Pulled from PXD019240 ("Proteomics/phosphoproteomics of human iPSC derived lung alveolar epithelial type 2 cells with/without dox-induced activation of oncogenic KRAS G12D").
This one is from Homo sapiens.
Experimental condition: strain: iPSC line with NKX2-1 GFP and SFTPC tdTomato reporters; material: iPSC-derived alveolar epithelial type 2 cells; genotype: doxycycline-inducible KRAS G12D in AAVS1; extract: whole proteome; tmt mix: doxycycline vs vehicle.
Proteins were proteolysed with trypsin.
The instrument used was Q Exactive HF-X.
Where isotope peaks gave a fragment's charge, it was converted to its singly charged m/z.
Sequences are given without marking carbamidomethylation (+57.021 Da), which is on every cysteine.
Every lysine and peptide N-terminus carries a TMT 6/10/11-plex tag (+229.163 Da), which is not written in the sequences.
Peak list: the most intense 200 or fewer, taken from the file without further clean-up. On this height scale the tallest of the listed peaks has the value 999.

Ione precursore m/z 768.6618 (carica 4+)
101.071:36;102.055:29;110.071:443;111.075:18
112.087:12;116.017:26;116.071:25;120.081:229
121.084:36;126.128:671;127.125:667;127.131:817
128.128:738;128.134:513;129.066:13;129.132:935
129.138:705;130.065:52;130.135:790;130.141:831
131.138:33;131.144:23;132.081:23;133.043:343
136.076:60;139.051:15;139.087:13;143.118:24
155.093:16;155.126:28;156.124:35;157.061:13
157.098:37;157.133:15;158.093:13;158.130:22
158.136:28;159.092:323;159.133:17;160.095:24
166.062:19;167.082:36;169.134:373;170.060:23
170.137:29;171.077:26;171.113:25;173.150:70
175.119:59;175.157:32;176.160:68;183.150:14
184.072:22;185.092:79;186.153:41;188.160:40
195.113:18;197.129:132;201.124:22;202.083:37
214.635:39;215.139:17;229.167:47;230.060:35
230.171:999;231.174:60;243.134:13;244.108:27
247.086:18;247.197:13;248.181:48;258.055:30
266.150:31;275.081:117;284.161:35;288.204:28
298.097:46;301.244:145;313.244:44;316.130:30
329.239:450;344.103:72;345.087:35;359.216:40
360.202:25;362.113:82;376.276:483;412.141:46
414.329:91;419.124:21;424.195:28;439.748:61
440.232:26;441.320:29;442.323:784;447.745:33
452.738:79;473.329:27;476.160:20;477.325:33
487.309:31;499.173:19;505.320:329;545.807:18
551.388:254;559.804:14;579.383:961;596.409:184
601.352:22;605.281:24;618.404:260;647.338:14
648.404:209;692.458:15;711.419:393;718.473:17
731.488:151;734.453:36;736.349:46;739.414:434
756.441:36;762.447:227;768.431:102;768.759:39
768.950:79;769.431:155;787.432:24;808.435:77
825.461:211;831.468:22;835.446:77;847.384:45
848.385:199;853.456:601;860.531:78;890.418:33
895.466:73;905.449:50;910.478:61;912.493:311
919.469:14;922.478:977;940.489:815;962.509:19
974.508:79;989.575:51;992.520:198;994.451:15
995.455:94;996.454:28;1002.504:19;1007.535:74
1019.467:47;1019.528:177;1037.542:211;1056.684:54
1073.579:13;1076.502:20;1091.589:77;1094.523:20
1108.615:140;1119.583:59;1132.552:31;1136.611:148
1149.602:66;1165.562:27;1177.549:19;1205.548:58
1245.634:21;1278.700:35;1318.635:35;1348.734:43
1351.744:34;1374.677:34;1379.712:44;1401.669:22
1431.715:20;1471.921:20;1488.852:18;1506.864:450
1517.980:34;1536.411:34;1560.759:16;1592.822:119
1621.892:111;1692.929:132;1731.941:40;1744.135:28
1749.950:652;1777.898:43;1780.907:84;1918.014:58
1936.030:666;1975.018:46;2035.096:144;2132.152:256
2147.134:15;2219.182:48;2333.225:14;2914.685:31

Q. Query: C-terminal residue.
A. K (lysine).

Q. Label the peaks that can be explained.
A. {"376.276": "y1", "505.320": "y2", "618.404": "y3", "731.488": "y4", "860.531": "y5", "989.575": "y6", "1149.602": "y7", "1506.864": "y8", "1621.892": "y9", "1692.929": "y10", "1749.950": "y11", "1936.030": "y12", "2035.096": "y13", "2132.152": "y14", "2219.182": "y15", "2333.225": "y16", "329.239": "b1", "442.323": "b2", "579.383": "b3", "739.414": "b4", "853.456": "b5", "940.489": "b6", "1037.542": "b7", "1136.611": "b8", "1379.712": "b10", "487.309": "y2-H2O", "1488.852": "y8-H2O", "1731.941": "y11-H2O", "1918.014": "y12-H2O", "835.446": "b5-H2O", "922.478": "b6-H2O", "1019.528": "b7-H2O", "1119.583": "b8-NH3", "559.804": "b8-H2O²⁺", "301.244": "a1", "414.329": "a2", "551.388": "a3", "711.419": "a4", "825.461": "a5", "912.493": "a6", "1108.615": "a8", "101.071": "internal GA-CO", "129.066": "internal GA", "157.098": "internal SP-CO", "167.082": "internal SP-H2O", "169.134": "internal PV-CO", "184.072": "internal NS-H2O", "185.092": "internal SP", "197.129": "internal PV", "202.083": "internal NS", "215.139": "internal EL-CO", "243.134": "internal EL", "244.108": "internal WG", "247.086": "internal CN-CO", "266.150": "internal SPV-H2O", "275.081": "internal CN", "284.161": "internal SPV", "298.097": "internal HC", "344.103": "internal CNS-H2O", "362.113": "internal CNS", "412.141": "internal HCN", "419.124": "internal CEE", "440.232": "internal PVWG", "499.173": "internal HCNS", "601.352": "internal GADK", "647.338": "internal KCE", "102.055": "imm(E)", "110.071": "imm(H)", "133.043": "imm(C(cam))", "159.092": "imm(W)", "230.171": "whole tag", "126.128": "tag reporter", "127.125": "tag reporter", "127.131": "tag reporter", "128.128": "tag reporter", "128.134": "tag reporter", "129.132": "tag reporter", "129.138": "tag reporter", "130.135": "tag reporter", "130.141": "tag reporter", "131.138": "tag reporter", "131.144": "tag reporter", "111.075": "imm(H) M+1", "160.095": "imm(W) M+1", "170.137": "internal PV-CO M+1", "231.174": "whole tag M+1"}

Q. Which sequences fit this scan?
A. VIHCNSPVWGADKCEELLEK - 0.99

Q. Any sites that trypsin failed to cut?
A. The count is 1, after K13.

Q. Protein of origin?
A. Core histone macro-H2A.1 (MACROH2A1, O75367), residues 270 to 289.